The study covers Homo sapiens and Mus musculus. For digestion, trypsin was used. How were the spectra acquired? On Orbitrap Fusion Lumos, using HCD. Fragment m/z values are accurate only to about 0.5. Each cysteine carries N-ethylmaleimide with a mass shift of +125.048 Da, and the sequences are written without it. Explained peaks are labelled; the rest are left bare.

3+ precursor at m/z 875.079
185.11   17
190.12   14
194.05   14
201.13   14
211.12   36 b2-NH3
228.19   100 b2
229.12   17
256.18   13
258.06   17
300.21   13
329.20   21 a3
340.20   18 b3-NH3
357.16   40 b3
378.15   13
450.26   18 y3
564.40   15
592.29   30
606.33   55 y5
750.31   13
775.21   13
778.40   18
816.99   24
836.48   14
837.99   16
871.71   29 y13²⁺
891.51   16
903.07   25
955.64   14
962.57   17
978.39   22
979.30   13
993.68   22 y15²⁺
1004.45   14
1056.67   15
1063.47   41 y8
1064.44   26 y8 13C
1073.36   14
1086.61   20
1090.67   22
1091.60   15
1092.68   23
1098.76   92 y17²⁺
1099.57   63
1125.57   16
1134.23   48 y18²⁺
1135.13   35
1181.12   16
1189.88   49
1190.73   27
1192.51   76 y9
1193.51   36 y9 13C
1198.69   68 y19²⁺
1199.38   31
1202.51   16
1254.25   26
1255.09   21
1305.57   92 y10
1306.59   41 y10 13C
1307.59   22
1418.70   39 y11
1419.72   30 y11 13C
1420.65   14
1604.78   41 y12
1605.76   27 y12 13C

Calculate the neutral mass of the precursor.
Taking the proton mass 1.00728 off the m/z and then multiplying by 3 gives 2622.215 Da.

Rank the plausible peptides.
VQEAPIDEHWIIECNDGVFQR (99%)